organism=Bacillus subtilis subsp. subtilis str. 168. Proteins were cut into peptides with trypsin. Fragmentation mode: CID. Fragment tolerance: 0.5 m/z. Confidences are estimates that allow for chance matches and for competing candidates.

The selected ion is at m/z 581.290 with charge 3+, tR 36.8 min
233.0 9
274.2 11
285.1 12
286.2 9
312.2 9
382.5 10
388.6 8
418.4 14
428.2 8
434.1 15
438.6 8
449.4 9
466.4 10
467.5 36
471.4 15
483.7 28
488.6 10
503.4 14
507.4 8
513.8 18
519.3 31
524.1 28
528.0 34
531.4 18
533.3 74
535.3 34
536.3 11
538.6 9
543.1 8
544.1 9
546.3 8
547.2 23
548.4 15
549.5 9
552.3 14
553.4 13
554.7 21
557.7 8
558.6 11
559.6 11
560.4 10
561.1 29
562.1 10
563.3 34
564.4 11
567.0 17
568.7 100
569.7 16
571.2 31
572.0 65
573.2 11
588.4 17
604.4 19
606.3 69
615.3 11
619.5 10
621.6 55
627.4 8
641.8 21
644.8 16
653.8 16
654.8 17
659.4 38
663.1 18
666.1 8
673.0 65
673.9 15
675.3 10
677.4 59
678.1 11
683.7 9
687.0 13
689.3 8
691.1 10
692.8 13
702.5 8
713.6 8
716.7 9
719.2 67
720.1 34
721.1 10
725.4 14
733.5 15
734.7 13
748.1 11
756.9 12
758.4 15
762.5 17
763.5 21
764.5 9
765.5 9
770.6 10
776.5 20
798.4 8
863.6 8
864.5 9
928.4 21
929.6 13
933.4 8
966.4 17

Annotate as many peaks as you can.
274.2 is y2 +VR | 434.1 is y3 +C(+57.02) | 535.3 is y4 +T | 606.3 is y5 +A | 677.4 is y6 +A | 776.5 is y7 +V | 388.6 is y7++ | 567.0 is y10++ +DLQ | 725.4 is b6 | 966.4 is b8 +LQ | 533.3 is b9++ +V | 568.7 is b10++ +A | 604.4 is b11++ +A | 654.8 is b12++ +T | 557.7 is y10-H2O++ | 536.3 is y4 iso1

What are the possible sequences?
IMHMPDLQVAATC(+57.02)VR
Probability: 0.99
Next best: nothing close

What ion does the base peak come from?
It is b10++ at m/z 568.7: the first 10 residues (IMHMPDLQVA), charge 2+.

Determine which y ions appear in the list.
y2, y3, y4, y5, y6, y7 and y10.